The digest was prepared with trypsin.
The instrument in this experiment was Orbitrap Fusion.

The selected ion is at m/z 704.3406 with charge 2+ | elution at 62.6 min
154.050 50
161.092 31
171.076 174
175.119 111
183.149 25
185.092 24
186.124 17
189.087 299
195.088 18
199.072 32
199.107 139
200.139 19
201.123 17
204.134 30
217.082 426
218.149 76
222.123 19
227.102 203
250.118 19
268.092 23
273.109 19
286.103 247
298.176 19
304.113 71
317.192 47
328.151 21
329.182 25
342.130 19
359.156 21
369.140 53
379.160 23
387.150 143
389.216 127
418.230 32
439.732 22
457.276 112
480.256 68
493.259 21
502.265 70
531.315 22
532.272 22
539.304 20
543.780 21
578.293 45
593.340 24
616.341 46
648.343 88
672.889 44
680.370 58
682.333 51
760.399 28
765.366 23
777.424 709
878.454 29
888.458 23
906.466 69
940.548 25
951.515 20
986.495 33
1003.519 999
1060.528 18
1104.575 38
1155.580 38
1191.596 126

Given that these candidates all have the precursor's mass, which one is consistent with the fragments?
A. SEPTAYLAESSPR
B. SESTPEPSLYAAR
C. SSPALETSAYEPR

B
Series b and y, matched ions: 3 for A, 14 for B and 1 for C.

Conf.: confident
What each peak is: 175.12 (y(1)+), 317.19 (y(3)+), 480.26 (y(4)+), 593.34 (y(5)+), 680.37 (y(6)+), 777.42 (y(7)+), 389.22 (y(7)++), 906.47 (y(8)+), 1003.52 (y(9)+), 502.27 (y(9)++), 1104.58 (y(10)+), 1191.60 (y(11)+), 217.08 (b(2)+), 304.11 (b(3)+), 760.40 (y(7)-NH3+), 888.46 (y(8)-H2O+), 986.50 (y(9)-NH3+), 493.26 (y(9)-H2O++), 543.78 (y(10)-H2O++), 199.07 (b(2)-H2O+), 286.10 (b(3)-H2O+), 387.15 (b(4)-H2O+), 189.09 (a(2)+), 185.09 (PS internal), 199.11 (TP internal), 201.12 (SL internal), 227.10 (PE internal), 298.18 (PSL internal), 328.15 (TPE internal), 532.27 (PSLYA internal)
Probable second peptide in the scan: LPGHM(+15.99)NVLLAEAK, 2+, precursor 704.88. Ions: 218.15 (y(2)+), 418.23 (y(4)+), 531.32 (y(5)+), 765.37 (b(7)+), 878.45 (b(8)+)